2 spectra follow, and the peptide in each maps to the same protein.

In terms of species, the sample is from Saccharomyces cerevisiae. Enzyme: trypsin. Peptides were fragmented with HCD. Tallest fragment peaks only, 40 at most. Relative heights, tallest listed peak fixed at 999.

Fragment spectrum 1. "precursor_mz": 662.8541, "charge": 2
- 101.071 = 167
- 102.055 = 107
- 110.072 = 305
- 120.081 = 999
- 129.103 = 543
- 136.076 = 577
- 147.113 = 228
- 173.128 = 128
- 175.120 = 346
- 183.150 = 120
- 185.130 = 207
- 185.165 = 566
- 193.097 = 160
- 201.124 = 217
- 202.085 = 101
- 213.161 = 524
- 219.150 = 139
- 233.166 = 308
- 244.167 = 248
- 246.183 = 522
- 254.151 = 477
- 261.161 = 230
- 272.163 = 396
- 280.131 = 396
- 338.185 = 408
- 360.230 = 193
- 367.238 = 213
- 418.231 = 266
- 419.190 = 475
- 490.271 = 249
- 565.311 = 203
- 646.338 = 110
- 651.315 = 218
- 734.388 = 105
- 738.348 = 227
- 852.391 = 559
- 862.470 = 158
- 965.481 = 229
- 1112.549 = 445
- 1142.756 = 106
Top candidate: VIFLNSPTDYR
Match confidence: 99%
Assignments: 175.12 (y1+) | 338.19 (y2+) | 651.32 (y5+) | 738.35 (y6+) | 852.39 (y7+) | 965.48 (y8+) | 1112.55 (y9+) | 213.16 (b2+) | 360.23 (b3+) | 185.17 (a2+) | 202.09 (internal-NS) | 233.17 (internal-IF-CO) | 261.16 (internal-IF) | 120.08 (immonium F) | 136.08 (immonium Y)

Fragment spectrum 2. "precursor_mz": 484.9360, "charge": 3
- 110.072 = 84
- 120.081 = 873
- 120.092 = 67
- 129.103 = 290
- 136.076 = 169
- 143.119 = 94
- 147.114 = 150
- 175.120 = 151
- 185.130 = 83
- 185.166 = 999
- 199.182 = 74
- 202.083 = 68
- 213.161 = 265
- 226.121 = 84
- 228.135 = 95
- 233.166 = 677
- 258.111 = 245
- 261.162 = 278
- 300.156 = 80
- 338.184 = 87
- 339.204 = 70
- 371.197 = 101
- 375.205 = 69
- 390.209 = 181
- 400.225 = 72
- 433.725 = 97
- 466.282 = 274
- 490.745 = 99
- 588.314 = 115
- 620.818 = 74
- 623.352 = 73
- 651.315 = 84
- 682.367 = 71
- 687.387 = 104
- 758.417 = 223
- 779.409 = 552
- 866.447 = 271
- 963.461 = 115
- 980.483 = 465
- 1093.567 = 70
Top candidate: VIFLNSPTDYRK
Match confidence: 99%
Assignments: 147.11 (y1+) | 466.28 (y3+) | 682.37 (y5+) | 779.41 (y6+) | 390.21 (y6++) | 866.45 (y7+) | 433.73 (y7++) | 980.48 (y8+) | 490.75 (y8++) | 1093.57 (y9+) | 620.82 (y10++) | 213.16 (b2+) | 129.10 (y1-H2O+) | 963.46 (y8-NH3+) | 185.17 (a2+) | 202.08 (internal-NS) | 228.14 (internal-LN) | 233.17 (internal-IF-CO) | 261.16 (internal-IF) | 375.21 (internal-FLN) | 120.08 (immonium F) | 136.08 (immonium Y)

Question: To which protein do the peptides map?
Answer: Protein AFG1 (AFG1, P32317).

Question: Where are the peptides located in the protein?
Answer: VIFLNSPTDYR (268-278), VIFLNSPTDYRK (268-279).

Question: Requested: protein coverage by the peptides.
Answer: 2%, that is 12 of 509 residues.